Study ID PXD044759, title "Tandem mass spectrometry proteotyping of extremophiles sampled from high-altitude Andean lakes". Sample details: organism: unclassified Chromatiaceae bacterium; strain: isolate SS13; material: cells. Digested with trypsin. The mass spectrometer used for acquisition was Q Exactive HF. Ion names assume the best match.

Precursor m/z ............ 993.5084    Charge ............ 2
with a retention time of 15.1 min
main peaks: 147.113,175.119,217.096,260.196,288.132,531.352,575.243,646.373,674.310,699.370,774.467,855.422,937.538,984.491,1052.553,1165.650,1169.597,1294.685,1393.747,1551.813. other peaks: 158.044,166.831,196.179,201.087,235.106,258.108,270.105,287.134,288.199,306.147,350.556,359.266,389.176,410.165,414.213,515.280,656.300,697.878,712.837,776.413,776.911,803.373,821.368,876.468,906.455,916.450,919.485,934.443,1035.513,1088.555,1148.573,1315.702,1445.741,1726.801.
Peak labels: y11+ (1294.685) | y9+ (1052.553) | y10+ (1165.650) | y8+ (937.538) | b3-H2O+ (288.132) | y14+ (1551.813) | y2+ (260.196) | y12+ (1393.747) | b2-H2O+ (217.096) | b6-H2O+ (575.243) | b7-H2O+ (674.310) | y7+ (774.467) | y5+ (531.352) | y1+ (147.113) | precursor-H2O++ (984.491) | y6+ (646.373) | y16++ (876.468) | b2+ (235.106) | y14++ 13C (776.911) | b8+ (821.368) | b16+ (1726.801) | a9+ (906.455) | internal AE (201.087) | internal AEG (258.108) | b8-H2O+ (803.373) | y14++ (776.413) | y3+ (359.266) | b9-H2O+ (916.450) | b3+ (306.147) | b9+ (934.443)
Interpretation: FSAEGTVEIDYKDTAVLK
Confidence: high, 99%
Chemical formula: C89H140N20O31
Calculated mass: 1984.9993 Da
Mass error: +1.5 ppm
Matched intensity: 71%
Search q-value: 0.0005
Stretches of unproven order: F1-S2, G5-T6, T14-A15